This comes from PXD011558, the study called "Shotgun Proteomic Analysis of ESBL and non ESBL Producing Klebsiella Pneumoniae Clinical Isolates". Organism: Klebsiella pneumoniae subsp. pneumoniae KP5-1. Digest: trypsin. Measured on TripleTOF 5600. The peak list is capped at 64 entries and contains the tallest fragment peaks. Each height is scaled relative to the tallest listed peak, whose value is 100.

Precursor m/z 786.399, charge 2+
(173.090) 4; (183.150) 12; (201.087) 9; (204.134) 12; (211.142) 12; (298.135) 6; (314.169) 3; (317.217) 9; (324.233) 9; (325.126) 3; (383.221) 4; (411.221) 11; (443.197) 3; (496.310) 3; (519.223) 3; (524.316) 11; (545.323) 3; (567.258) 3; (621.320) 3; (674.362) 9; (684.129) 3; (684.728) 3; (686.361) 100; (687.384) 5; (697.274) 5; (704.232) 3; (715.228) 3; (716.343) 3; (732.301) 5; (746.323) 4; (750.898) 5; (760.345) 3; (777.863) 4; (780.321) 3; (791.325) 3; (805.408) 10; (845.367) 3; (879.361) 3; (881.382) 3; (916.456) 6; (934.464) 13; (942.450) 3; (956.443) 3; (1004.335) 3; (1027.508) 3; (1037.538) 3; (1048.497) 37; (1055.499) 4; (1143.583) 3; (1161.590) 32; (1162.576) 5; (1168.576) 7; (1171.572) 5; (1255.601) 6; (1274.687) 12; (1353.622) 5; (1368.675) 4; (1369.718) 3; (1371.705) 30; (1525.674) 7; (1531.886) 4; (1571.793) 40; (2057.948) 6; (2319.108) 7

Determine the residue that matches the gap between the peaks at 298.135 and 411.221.
The distance between the peaks is 113.086, which fits the residue mass of leucine or isoleucine (L/I), 113.084.

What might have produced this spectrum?
AEPLINEMEEVIGK
Probability correct: 99%
Not ruled out: -

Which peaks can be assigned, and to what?
* 173.09 = a2
* 183.15 = PL-28 internal
* 201.09 = b2
* 204.13 = y2
* 211.14 = PL internal
* 298.14 = b3
* 317.22 = y3
* 324.23 = PLI internal
* 411.22 = b4
* 496.31 = a5
* 524.32 = b5
* 545.32 = y5
* 621.32 = b6-17
* 674.36 = y6
* 686.36 = y12(2+)
* 750.90 = y13(2+)
* 777.86 = precursor-17(2+)
* 805.41 = y7
* 881.38 = b8-17
* 916.46 = y8-18
* 934.46 = y8
* 1027.51 = b9
* 1048.50 = y9
* 1143.58 = y10-18
* 1161.59 = y10
* 1162.58 = y10+i
* 1255.60 = b11
* 1274.69 = y11
* 1368.68 = b12
* 1371.71 = y12
* 1571.79 = precursor

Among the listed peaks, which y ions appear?
y2, y3, y5, y6, y7, y8, y9, y10, y11, y12 and y13.